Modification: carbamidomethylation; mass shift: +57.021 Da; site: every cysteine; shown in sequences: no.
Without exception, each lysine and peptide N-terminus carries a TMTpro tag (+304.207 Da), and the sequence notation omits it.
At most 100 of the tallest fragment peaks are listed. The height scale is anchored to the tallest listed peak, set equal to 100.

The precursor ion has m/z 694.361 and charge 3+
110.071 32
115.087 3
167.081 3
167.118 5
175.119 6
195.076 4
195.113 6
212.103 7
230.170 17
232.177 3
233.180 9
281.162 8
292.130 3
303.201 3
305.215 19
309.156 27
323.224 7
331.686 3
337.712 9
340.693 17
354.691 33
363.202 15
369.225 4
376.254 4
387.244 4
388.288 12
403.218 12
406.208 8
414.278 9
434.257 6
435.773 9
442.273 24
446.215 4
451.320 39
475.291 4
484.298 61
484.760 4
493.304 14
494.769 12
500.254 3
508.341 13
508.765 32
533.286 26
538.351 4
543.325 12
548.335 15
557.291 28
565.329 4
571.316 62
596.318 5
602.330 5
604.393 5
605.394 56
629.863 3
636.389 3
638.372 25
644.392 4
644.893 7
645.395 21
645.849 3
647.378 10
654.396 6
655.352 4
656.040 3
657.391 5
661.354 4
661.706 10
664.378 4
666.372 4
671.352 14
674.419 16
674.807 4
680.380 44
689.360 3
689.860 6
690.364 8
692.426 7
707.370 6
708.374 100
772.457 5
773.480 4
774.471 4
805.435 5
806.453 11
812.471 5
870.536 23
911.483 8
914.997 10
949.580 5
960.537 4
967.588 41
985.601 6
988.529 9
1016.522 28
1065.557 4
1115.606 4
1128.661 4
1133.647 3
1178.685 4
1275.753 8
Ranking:
1. HEHPPNPPVS[Phospho]PGK	90%
Modified residues: phosphorylation on S10
Chemical formula: C78[13C]14H144N21[15N]4O27P
Calculated monoisotopic mass: 2080.0752 Da
Backbone bonds with an ion: 10 of 12
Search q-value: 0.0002
Protein match: Activating transcription factor 7-interacting protein 1 (ATF7IP, Q6VMQ6)
Position in protein: 664-676
Taxon: Homo sapiens
Fragment ions: 110.071: imm H, 167.118: internal PP-CO, 195.113: internal PP, 212.103: internal PN, 303.201: y3^2, 305.215: whole tag, 309.156: internal PPN, 337.712: y4-H3PO4^2, 354.691: b3^2, 387.244: y5-H3PO4^2, 403.218: b4^2, 406.208: internal PPNP, 414.278: a1, 435.773: y6-H3PO4^2, 442.273: b1, 446.215: internal HPPN, 451.320: y1, 484.298: y7-H3PO4^2, 484.760: y6^2, 500.254: b6-NH3^2, 508.341: y2, 508.765: b6^2, 533.286: y7^2, 543.325: a2, 557.291: b7^2, 571.316: b2, 602.330: internal PPNPPV, 605.394: y3, 638.372: y10-H3PO4^2, 655.352: b9^2, 661.706: prec-H3PO4^3, 674.419: y4-H3PO4, 680.380: a3, 689.860: b10-H3PO4^2, 690.364: b3-H2O, 708.374: b3, 773.480: y5-H3PO4, 805.435: b4, 870.536: y6-H3PO4, 967.588: y7-H3PO4, 988.529: a6, 1016.522: b6, 1065.557: y7, 1178.685: y9-H3PO4

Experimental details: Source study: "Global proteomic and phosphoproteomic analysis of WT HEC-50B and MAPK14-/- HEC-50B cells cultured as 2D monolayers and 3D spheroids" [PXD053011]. Sample origin: Homo sapiens. Enzyme: trypsin. Tandem mass spectra were obtained on Orbitrap Exploris 480 by means of HCD fragmentation.